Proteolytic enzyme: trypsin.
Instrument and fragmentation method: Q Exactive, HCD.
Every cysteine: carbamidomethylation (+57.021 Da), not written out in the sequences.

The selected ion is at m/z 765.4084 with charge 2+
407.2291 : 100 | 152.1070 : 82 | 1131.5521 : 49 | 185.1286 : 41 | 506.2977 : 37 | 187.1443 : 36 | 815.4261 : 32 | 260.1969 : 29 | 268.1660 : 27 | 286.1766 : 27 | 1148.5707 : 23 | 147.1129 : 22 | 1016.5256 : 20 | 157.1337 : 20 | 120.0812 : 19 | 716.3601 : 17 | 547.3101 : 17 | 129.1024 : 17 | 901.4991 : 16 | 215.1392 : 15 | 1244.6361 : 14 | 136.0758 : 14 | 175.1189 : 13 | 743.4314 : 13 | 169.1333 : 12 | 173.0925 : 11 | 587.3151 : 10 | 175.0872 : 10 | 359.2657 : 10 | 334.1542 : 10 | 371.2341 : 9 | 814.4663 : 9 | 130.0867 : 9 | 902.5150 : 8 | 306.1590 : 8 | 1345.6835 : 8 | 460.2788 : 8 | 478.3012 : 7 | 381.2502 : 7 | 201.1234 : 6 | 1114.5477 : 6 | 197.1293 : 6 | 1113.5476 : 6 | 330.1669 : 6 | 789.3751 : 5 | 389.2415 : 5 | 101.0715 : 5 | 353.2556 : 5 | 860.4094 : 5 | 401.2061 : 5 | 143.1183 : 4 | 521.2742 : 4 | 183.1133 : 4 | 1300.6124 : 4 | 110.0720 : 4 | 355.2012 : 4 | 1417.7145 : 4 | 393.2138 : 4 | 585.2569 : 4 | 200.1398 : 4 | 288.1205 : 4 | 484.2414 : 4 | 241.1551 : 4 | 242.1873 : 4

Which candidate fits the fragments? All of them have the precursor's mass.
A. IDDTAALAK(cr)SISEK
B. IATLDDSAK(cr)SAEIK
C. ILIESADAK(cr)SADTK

Choice B (IATLDDSAK(cr)SAEIK).

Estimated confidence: fairly high, 90%
Identified fragments: 129.1024 y1-H2O | 130.0867 y1-NH3 | 147.1129 y1 | 157.1337 a2 | 185.1286 b2 | 242.1873 y2-H2O | 260.1969 y2 | 268.1660 b3-H2O | 286.1766 b3 | 288.1205 int SAE | 330.1669 int TLD | 381.2502 b4-H2O | 389.2415 y3 | 401.2061 int ATLD | 460.2788 y4 | 484.2414 int K(cr)SAE | 547.3101 y5 | 743.4314 y6 | 814.4663 y7 | 901.4991 y8 | 1016.5256 y9 | 1113.5476 y10-H2O | 1114.5477 y10-H2O 13C | 1131.5521 y10 | 1244.6361 y11 | 1345.6835 y12